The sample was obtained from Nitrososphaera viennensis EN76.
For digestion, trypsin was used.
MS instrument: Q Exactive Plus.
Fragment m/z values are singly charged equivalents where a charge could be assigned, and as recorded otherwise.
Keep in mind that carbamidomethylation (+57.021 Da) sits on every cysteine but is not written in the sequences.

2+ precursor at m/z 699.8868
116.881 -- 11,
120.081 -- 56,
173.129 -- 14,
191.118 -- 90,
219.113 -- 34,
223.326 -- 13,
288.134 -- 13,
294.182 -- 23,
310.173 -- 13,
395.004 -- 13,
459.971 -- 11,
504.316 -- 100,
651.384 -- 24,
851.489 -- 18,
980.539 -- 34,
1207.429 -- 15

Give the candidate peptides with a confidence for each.
* AFSIETVFPIFK [0.99]

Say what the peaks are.
120.081	imm. F
191.118	a2
219.113	b2
288.134	b3-H2O
294.182	y2
504.316	y4
651.384	y5
851.489	y7
980.539	y8

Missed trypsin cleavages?
Missed cleavages: none.